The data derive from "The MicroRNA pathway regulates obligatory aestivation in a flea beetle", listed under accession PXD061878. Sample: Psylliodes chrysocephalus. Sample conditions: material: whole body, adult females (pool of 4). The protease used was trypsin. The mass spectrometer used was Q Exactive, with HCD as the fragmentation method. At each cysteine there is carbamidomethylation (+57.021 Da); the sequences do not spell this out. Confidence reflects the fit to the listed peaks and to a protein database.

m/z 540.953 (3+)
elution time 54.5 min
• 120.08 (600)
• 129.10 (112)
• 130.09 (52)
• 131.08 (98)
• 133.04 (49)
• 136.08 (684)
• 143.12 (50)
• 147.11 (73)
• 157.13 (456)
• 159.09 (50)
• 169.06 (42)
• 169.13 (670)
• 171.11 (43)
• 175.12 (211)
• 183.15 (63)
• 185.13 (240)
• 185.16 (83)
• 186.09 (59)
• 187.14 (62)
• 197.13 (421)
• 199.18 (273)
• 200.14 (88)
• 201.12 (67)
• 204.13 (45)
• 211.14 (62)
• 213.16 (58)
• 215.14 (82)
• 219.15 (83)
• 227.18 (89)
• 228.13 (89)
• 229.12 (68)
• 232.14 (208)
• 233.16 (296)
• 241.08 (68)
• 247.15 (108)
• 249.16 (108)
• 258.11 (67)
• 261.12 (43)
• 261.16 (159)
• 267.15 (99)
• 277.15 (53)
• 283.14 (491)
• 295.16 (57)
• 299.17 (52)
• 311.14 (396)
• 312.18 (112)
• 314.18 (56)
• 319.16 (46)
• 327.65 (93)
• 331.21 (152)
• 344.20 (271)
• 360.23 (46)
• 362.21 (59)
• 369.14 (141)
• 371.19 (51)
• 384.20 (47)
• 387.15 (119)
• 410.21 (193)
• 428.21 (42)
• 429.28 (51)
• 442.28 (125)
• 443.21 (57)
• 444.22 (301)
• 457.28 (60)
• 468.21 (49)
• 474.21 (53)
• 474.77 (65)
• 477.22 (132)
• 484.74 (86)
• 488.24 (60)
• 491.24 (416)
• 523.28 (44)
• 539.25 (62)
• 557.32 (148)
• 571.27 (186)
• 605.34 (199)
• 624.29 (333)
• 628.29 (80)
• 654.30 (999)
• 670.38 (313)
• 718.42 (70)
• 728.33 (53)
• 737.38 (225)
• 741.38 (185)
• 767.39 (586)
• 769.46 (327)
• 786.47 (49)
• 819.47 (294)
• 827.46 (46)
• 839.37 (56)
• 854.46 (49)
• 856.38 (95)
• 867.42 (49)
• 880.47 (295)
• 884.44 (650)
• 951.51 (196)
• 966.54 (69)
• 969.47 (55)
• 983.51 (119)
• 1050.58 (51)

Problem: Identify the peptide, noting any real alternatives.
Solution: AIEEQVAIIYCGVR
Probability correct: 99%

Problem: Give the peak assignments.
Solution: [(133.04, "imm. C(cam)"), (136.08, "imm. Y"), (157.13, "a2"), (175.12, "y1"), (185.13, "b2"), (299.17, "internal QVA"), (327.65, "y5^2"), (331.21, "y3"), (369.14, "internal EEQ-H2O"), (384.20, "y6^2"), (387.15, "internal EEQ"), (428.21, "internal EQVA"), (443.21, "b4"), (474.21, "y4-NH3"), (491.24, "y4"), (571.27, "b5"), (654.30, "y5"), (741.38, "b7"), (767.39, "y6"), (854.46, "b8"), (880.47, "y7"), (951.51, "y8"), (1050.58, "y9")]

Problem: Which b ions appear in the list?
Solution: b2, b4, b5, b7 and b8.